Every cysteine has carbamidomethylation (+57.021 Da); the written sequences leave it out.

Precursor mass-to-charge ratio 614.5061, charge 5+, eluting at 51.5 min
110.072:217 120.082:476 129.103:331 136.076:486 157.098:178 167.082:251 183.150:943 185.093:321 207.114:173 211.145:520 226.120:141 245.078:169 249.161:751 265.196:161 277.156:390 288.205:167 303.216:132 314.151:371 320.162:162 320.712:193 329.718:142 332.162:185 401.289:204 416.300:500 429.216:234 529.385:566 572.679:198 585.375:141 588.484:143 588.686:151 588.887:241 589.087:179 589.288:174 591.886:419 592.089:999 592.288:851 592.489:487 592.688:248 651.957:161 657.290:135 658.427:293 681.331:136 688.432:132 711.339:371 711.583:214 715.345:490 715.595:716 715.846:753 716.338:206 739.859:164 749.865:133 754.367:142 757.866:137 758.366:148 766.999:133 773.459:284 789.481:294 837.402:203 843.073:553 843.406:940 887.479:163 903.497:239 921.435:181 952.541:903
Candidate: LPPSFPGNKDELMQHM(ox)DEVNDELIRK
Certainty: about even, 45%
Lower-ranked matches: LPPSFPGNKDELM(ox)QHMDEVNDELIRK, about even, 45%
The site of the modification is ambiguous.
Source protein: Epidermal growth factor receptor kinase substrate 8-like protein 2 (EPS8L2, Q9H6S3) | Location: 575-600 | Taxon: Homo sapiens | Observed mass: 3067.494 Da
What each peak is (best match):
  303.22 y2
  416.30 y3
  529.39 y4
  265.20 y4++
  658.43 y5
  329.72 y5++
  773.46 y6
  757.87 y12++
  843.07 y21+++
  591.89 y25^5
  211.15 b2
  129.10 y1-H2O
  320.71 y5-H2O++
  183.15 a2
  314.15 PSF-H2O internal
  332.16 PSF internal
  429.22 PPSF internal
  110.07 imm(H)
  120.08 imm(F)
  592.09 y25^5 M+1
  592.29 y25^5 M+2
  592.49 y25^5 M+3
  758.37 y12++ M+1
  843.41 y21+++ M+1

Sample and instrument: Sample from Homo sapiens. Digestion enzyme: trypsin. Ion dissociation was performed by HCD.